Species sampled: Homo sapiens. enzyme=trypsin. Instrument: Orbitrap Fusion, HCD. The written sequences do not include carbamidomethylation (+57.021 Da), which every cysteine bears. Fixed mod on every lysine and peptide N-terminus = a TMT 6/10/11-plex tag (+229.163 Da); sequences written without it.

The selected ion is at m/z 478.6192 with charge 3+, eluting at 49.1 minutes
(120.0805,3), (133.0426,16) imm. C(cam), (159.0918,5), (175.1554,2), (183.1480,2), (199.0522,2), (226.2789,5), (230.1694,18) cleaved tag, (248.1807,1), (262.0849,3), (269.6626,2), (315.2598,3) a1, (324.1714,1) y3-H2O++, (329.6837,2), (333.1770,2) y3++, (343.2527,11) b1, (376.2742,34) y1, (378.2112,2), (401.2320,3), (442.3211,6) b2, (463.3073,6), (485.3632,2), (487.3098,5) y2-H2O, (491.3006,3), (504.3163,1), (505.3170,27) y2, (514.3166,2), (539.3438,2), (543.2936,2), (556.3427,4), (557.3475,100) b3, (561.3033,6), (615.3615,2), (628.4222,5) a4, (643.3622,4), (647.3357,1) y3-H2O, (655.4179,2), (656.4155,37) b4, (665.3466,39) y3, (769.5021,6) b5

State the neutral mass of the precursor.
A neutral mass of 1432.836 Da follows from (m/z − 1.00728) × 3.

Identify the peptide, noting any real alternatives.
LVDVICEK
ID confidence: firm, 99%
Next best: none close

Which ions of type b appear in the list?
b1, b2, b3, b4 and b5.

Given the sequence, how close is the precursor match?
m/z calculated: 478.6195. Resulting error: -0.5 ppm.